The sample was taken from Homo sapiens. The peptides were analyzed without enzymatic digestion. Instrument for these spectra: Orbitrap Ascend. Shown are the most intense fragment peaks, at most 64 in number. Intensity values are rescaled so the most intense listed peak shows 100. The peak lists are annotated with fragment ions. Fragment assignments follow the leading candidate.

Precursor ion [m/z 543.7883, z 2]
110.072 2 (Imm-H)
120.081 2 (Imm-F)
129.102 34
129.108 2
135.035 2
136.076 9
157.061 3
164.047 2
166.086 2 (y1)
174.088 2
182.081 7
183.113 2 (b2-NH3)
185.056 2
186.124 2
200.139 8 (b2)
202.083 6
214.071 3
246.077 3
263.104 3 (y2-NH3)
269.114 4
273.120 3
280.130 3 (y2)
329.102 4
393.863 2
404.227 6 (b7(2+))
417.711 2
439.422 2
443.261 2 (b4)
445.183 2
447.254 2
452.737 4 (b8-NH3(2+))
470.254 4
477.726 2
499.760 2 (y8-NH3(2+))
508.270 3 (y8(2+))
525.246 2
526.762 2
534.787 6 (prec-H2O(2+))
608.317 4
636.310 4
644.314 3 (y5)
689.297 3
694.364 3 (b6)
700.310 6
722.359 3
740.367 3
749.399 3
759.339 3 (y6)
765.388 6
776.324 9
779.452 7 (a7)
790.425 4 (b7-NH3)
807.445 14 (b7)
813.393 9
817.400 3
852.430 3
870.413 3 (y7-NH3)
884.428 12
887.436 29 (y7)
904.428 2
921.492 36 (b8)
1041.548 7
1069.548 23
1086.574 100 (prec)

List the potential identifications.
{"AKKDNHLNF": "99%"}
Probable second peptide in the scan: NSALRQM[Oxidation]SY, charge 2, m/z 543.26; its peaks: y1 182.081, b2 202.083, y2 269.114, b3 273.120, y5 700.310, y6 813.393, b7 817.400, y7 884.428, b8 904.428